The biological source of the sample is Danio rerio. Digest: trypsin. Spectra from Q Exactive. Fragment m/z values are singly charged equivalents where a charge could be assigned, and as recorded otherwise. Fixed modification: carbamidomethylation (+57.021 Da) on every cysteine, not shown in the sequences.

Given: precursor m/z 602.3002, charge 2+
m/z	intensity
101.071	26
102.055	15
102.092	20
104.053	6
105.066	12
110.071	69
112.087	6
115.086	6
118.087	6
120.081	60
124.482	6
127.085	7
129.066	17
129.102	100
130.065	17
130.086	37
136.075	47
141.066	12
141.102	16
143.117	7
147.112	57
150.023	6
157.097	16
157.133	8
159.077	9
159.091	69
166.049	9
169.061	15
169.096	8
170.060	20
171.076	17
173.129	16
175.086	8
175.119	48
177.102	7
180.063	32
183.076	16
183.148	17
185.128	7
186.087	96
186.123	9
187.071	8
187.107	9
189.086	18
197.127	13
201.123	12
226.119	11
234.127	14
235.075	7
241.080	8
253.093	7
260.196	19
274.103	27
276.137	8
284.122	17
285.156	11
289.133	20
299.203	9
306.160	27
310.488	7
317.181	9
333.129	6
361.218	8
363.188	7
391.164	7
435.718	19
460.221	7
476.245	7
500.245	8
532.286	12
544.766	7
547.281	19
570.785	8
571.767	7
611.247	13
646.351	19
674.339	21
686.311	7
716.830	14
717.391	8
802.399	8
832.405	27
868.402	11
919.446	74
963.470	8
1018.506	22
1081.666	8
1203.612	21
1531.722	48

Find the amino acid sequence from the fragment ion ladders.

Precursor neutral mass is 1202.586 Da (m/z 602.3002, charge state 2+).

y ladder as read from the C-terminus, with water plus a proton (19.018) as the base:
y1 175.119: +156.101 = R
y? 361.218: +186.099 = a mass that would fit W, or S + V
y? 476.245: +115.027 = D
y? 547.281: +71.036 = A
y? 646.351: +99.070 = V
y? 717.391: +71.040 = A
y? 832.405: +115.014 = D
y? 919.446: +87.041 = S
y? 1018.506: +99.060 = V
Step from the final y ion to the whole peptide (MH+): 185.09 = a mass that would fit A + N, or G + Q

The b series goes from the N-terminus, and its starting value is a proton (1.007):
b2 186.087: +185.080 = a mass that would fit A + N, or G + Q
b3 285.156: +99.069 = V

These singly charged ions give only part of the sequence: [185.080 Da]VSDAVAD[186.099 Da]R.

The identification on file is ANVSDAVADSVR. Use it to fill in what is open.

185.080: AN, 185.080 by calculation
186.099: SV, 186.100 by calculation
Total: 1202.589 Da calculated, 1202.586 Da from the precursor.

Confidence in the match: 99%
Peaks accounted for: 112.09 = R-NH3 immonium | 169.06 = b2-NH3 | 175.12 = y1 | 186.09 = b2 | 274.10 = internal-SDA | 285.16 = b3 | 361.22 = y3 | 460.22 = y9 2+ | 476.25 = y4 | 547.28 = y5 | 646.35 = y6 | 717.39 = y7 | 832.41 = y8 | 919.45 = y9 | 1018.51 = y10